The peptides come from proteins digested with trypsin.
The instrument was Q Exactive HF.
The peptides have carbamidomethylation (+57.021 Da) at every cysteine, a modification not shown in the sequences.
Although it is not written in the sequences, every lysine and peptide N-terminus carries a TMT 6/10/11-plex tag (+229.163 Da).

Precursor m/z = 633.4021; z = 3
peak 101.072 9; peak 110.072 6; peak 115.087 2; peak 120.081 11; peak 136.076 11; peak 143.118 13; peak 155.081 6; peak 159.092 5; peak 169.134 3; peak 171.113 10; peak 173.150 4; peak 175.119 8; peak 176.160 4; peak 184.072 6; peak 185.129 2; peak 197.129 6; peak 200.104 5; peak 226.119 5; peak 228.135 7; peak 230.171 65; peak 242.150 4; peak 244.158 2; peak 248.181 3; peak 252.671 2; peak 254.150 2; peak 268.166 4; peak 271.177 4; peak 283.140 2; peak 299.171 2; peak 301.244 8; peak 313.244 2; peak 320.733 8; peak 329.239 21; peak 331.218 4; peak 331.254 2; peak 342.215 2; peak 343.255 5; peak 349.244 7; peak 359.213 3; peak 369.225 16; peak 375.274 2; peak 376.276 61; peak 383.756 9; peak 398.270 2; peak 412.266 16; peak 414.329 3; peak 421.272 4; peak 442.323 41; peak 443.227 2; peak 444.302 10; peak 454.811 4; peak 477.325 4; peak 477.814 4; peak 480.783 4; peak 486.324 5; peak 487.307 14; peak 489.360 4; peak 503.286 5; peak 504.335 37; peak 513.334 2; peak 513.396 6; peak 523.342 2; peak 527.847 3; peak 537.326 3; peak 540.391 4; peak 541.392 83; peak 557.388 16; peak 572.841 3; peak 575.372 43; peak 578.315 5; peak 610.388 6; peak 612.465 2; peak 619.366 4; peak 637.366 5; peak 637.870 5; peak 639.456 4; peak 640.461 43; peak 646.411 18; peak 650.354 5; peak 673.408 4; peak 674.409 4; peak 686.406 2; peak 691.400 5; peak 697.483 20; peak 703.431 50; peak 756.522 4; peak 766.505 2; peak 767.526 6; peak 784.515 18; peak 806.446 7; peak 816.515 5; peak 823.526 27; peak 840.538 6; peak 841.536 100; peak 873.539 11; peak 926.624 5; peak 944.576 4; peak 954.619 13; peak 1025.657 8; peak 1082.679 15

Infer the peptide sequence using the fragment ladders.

A precursor at m/z 633.4021 with charge 3+ means a neutral mass of 1897.184 Da.

y ions: C-terminus first, starting mass water plus a proton (19.018):
y1 376.276: +357.258 = K(+229.16)
y2 504.335: +128.059 = Q
y3 575.372: +71.037 = A
y4 646.411: +71.039 = A
y5 703.431: +57.020 = G
y6 816.515: +113.084 = L/I
y7 873.539: +57.024 = G
y8 944.576: +71.037 = A
The whole peptide (MH+) lies 953.62 above the last y ion, matching a gap that this step does not resolve

With a proton (1.007) as the starting point, the b ladder from the N-terminus reads:
b1 329.239: +328.232 = V with the terminal +229.16
b2 442.323: +113.084 = L/I
b3 541.392: +99.069 = V
b4 640.461: +99.069 = V
b5 697.483: +57.022 = G
b6 784.515: +87.032 = S
b7 841.536: +57.021 = G
b8 954.619: +113.083 = L/I
b9 1025.657: +71.038 = A
b10 1082.679: +57.022 = G

Answer: the peptide is VLVVGSGIAGLGAAQK, with calculated mass 1897.177 Da. These steps cannot tell L from I.

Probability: 99%
Identified fragments: immonium Q at 101.072; GI-CO internal at 143.118; GI internal at 171.113; IA internal at 185.129; AQ internal at 200.104; GLG internal at 228.135; cleaved tag at 230.171; GIA internal at 242.150; y2-NH3++ at 244.158; y2++ at 252.671; GIAG internal at 299.171; a1 at 301.244; b1 at 329.239; y1 at 376.276; a2 at 414.329; b2 at 442.323; y2-H2O at 486.324; y2-NH3 at 487.307; y2 at 504.335; a3 at 513.396; b3 at 541.392; y3 at 575.372; a4 at 612.465; b4 at 640.461; y4 at 646.411; y5-NH3 at 686.406; b5 at 697.483; y5 at 703.431; a6 at 756.522; b6-H2O at 766.505; b6 at 784.515; y6 at 816.515; b7-H2O at 823.526; b7 at 841.536; y7 at 873.539; a8 at 926.624; y8 at 944.576; b8 at 954.619; b9 at 1025.657; b10 at 1082.679